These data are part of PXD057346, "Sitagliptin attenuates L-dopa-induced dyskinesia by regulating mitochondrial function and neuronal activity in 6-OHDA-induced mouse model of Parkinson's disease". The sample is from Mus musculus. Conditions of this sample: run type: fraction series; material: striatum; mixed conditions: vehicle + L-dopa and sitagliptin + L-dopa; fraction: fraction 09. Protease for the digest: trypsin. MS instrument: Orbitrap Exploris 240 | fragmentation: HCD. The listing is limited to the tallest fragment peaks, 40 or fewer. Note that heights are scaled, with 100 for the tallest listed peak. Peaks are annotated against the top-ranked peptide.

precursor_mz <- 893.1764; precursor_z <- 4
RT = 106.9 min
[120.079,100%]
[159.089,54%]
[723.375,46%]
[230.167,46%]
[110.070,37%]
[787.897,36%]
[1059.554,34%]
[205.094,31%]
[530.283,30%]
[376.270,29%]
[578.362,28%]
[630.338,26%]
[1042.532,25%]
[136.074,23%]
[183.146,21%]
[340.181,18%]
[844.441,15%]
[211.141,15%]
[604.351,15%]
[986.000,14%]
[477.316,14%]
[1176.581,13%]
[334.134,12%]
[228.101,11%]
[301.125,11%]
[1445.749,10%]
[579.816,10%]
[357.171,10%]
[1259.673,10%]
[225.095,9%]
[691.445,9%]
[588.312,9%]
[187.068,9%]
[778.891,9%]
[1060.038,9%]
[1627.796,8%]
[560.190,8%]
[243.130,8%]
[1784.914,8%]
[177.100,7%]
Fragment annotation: immonium F = 120.08, immonium W = 159.09, y10^2 = 723.38, whole tag = 230.17, immonium H = 110.07, y11^2 = 787.90, y7 = 1059.55, b2 = 205.09, y7^2 = 530.28, y1 = 376.27, y9^2 = 630.34, y7-NH3 = 1042.53, immonium Y = 136.07, internal PL-CO = 183.15, internal PLE = 340.18, y12^2 = 844.44, internal PL = 211.14, y3 = 604.35, y14^2 = 986.00, y17^2 = 1176.58, b3 = 334.13, internal YH = 301.13, y10 = 1445.75, y8^2 = 579.82, internal ENI = 357.17, y9 = 1259.67, internal HS = 225.10, internal GE = 187.07, y11-H2O^2 = 778.89, b5-NH3 = 560.19, internal IE = 243.13, y13 = 1784.91, a2 = 177.10
Top candidate: FGEENIEVYHSFFWPLEWTVPSRDNNK[TMT6plex]
How sure: 99%
Theoretical neutral mass: 3568.7255 Da
Error: -13.7 ppm
Matched intensity: 89%
Protein match: Thioredoxin reductase 1, cytoplasmic (Txnrd1, Q9JMH6)
Location: 508-534
Precursor neutral mass: 3568.676 Da
Residues the ladder does not order: F1-G2, E4-H10, S11-F13, P21-D24